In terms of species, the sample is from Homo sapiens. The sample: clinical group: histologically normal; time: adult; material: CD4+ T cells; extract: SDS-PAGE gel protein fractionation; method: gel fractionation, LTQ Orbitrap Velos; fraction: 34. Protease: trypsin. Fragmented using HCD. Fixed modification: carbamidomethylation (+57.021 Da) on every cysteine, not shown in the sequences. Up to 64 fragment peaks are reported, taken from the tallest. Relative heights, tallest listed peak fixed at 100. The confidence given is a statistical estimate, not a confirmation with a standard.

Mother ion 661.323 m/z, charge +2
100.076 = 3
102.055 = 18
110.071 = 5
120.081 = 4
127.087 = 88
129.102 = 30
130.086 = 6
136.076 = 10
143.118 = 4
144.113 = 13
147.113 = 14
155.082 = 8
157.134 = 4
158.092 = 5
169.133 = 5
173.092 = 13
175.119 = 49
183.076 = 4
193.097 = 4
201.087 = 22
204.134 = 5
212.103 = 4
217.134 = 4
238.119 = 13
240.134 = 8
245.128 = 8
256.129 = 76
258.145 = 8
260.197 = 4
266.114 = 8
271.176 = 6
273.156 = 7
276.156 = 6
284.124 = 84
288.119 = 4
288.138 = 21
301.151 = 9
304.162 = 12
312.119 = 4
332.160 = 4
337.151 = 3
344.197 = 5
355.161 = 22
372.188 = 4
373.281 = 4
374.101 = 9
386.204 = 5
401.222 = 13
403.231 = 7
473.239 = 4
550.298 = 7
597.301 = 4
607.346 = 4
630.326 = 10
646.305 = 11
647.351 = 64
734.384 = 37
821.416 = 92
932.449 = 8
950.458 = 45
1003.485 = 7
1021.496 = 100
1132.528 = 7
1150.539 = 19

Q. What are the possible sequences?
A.
1. [Carbamyl]-KEAESSPFVER (almost certain)

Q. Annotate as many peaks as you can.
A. 102.06 imm(E), 120.08 imm(F), 144.11 a1, 158.09 y1-NH3, 173.09 int. EA-CO, 175.12 y1, 183.08 int. EA-H2O, 201.09 int. EA, 217.13 int. PF-CO, 245.13 int. PF, 273.16 a2, 284.12 b2-NH3, 288.12 int. AES, 301.15 b2, 304.16 y2, 332.16 int. SPF, 344.20 a3, 355.16 b3-NH3, 372.19 b3, 386.20 y3-NH3, 403.23 y3, 473.24 int. PFVE, 550.30 y4, 630.33 y5-NH3, 647.35 y5, 734.38 y6, 821.42 y7, 932.45 y8-H2O, 950.46 y8, 1003.49 y9-H2O, 1021.50 y9, 1132.53 y10-H2O, 1150.54 y10